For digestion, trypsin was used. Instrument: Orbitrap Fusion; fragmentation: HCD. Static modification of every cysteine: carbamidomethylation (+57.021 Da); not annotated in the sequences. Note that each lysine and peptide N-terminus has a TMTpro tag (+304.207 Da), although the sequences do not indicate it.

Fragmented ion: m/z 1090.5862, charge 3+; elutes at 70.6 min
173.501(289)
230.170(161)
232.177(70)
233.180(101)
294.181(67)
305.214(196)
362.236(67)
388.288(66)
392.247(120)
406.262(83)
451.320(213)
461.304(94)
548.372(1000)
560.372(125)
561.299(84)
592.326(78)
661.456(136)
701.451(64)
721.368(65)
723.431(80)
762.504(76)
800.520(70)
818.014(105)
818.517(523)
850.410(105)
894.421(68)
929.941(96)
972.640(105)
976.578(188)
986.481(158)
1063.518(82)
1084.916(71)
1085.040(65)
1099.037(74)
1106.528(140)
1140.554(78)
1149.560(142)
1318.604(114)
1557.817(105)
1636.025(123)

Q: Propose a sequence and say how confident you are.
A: TGEEEQQPDSRPEALPGATPLTLPK
Match confidence: 99%
Close rivals: nothing close

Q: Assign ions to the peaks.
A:
* 305.214 = tag ion
* 406.262 = b1
* 451.320 = y1
* 548.372 = y2
* 592.326 = b3
* 661.456 = y3
* 721.368 = b4
* 762.504 = y4
* 850.410 = b5
* 894.421 = b13^2+
* 929.941 = b14^2+
* 972.640 = y6
* 976.578 = y16^2+
* 986.481 = b15^2+
* 1063.518 = b17^2+
* 1084.916 = precursor-NH3^3+
* 1099.037 = b18^2+
* 1106.528 = b7
* 1140.554 = b19-H2O^2+
* 1149.560 = b19^2+
* 1318.604 = b9

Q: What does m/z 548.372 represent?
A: That's y2 at m/z 548.372, in other words the last 2 residues (PK), charge 1+.

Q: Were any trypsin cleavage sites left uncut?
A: There are none.

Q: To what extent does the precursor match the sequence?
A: The theoretical m/z is 1090.5885, which gives an error of -2.1 ppm.